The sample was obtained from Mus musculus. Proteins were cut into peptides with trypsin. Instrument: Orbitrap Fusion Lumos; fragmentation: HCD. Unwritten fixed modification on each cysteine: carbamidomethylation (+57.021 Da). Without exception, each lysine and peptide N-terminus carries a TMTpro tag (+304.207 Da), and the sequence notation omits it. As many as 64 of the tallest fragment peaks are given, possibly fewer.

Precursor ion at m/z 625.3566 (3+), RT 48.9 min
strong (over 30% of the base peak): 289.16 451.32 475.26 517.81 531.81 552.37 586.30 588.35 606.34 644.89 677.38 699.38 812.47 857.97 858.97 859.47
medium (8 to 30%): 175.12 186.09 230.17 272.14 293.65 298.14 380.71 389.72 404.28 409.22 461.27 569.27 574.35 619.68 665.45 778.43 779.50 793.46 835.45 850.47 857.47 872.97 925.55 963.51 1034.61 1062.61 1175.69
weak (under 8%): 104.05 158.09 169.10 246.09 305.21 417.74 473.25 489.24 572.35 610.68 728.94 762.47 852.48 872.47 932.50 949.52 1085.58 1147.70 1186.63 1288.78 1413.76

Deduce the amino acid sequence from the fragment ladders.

A neutral mass of 1873.048 Da follows from the precursor at m/z 625.3566 with charge 3+.

y ions in order from the C-terminus, measured from water plus a proton (19.018):
y1 175.12: +156.10 = R
y2 289.16: +114.04 = N
y4 489.24: +200.08 = possibly A + E (order not shown)
y5 586.30: +97.06 = P
y6 699.38: +113.08 = L/I
y7 812.47: +113.09 = L/I
y8 925.55: +113.08 = L/I
y9 1085.58: +160.03 = C(+57.02)
y10 1186.63: +101.05 = T
y? 1413.76: +227.13 = possibly A + R, or L/I + N, or Q + V (order not shown)
Last y -> MH+ (whole peptide): 460.30 = R with the terminal +304.21

b ladder, read from the N-terminal end, beginning with a proton (1.007):
b? 949.52: +948.51 = an unresolved gap
b? 1062.61: +113.09 = L/I
b? 1175.69: +113.08 = L/I
b? 1288.78: +113.09 = L/I

Together the steps give R[227.13 Da]TCLLLP[200.08 Da]NR, with each open stretch written as its mass. L stands for leucine or isoleucine, which have the same mass.

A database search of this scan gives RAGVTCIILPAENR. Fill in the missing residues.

AGV accounts for the 227.13 gap (calc. 227.127).
AE accounts for the 200.08 gap (calc. 200.080).
Total: 1873.053 Da calculated, 1873.048 Da from the precursor.

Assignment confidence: 99%
Fragment assignments:
ion	m/z
y_1-NH3	158.09
int(PA)	169.10
y_1	175.12
y_2-NH3	272.14
y_2	289.16
y_5++	293.65
int(PAE)	298.14
tag ion	305.21
b_6++	475.26
y_4	489.24
b_7++	531.81
y_5-NH3	569.27
b_3-NH3	572.35
y_5	586.30
b_8++	588.35
parent-NH3+++	619.68
b_9++	644.89
y_6	699.38
b_11++	728.94
b_12++	793.46
y_7	812.47
y_8	925.55
b_6-NH3	932.50
b_6	949.52
a_7	1034.61
b_7	1062.61
y_9	1085.58
a_8	1147.70
b_8	1175.69
y_10	1186.63
b_9	1288.78
y_13	1413.76
Likely also present: VSDATGQMNLTK/3 at m/z 625.02, with y_1 451.32, y_2 552.37, b_3 606.34, y_3 665.45, b_4 677.38, b_5 778.43, y_4 779.50, b_6 835.45, b_7 963.51